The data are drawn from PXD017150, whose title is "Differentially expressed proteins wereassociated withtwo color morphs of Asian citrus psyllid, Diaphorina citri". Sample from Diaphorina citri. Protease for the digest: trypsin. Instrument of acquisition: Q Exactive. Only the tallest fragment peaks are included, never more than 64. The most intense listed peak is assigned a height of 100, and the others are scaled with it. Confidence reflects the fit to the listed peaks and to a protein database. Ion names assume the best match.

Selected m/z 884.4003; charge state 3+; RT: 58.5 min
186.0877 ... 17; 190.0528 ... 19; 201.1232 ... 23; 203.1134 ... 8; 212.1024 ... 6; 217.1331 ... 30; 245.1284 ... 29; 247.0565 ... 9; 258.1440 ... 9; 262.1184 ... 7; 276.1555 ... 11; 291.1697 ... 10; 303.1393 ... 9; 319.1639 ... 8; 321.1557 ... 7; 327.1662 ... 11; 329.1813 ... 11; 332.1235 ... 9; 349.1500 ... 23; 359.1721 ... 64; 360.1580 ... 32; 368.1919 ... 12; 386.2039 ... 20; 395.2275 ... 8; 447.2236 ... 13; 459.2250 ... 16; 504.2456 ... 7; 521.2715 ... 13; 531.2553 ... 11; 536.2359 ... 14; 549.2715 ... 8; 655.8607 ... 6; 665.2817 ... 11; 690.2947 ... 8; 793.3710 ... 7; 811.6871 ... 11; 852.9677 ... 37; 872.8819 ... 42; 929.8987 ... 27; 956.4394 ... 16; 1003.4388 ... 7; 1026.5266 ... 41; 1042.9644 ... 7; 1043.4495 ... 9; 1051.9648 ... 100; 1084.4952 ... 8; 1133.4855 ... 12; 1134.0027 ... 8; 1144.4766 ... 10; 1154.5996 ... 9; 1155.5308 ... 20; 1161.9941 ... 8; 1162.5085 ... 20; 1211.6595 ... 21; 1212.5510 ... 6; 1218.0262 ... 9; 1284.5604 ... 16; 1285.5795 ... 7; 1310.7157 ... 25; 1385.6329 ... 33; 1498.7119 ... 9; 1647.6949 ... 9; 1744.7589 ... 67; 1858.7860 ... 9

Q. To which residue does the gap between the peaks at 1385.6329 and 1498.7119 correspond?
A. Gap: 113.0790 | Match: leucine or isoleucine (L/I) | Residue mass: 113.0841

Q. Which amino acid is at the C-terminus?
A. That is lysine (K).

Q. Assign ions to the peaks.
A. 276.1555 y2; 536.2359 y4; 665.2817 y5; 793.3710 y6; 956.4394 y7; 1084.4952 y8; 1155.5308 y9; 1284.5604 y10; 1385.6329 y11; 1498.7119 y12; 1647.6949 y13; 1744.7589 y14; 872.8819 y14++; 929.8987 y15++; 1003.4388 y16++; 1051.9648 y17++; 1133.4855 y18++; 1161.9941 y19++; 201.1232 b2; 329.1813 b3; 386.2039 b4; 549.2715 b5; 1858.7860 b16; 258.1440 y2-H2O; 1042.9644 y17-H2O++; 1043.4495 y17-NH3++; 368.1919 b4-H2O; 531.2553 b5-H2O; 521.2715 a5; 186.0877 internal QG; 212.1024 internal NP; 217.1331 internal PF-CO; 245.1284 internal PF; 247.0565 internal PC[Methylthio]; 262.1184 internal FN; 349.1500 internal QGY; 359.1721 internal PFN

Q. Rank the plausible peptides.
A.
1) SLQGYPFNPC[Methylthio]LTEAQYKEMEEK - firm

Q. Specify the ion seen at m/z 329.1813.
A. The signal at m/z 329.1813 is annotated b3: the first 3 residues (SLQ), charge 1+.

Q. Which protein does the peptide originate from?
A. arginine kinase (LOC103508767, A0A3Q0J1H2), residues 160 to 181; number of other genes with the same peptide: 1.

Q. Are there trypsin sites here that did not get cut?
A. Yes: after K17 (1 in all).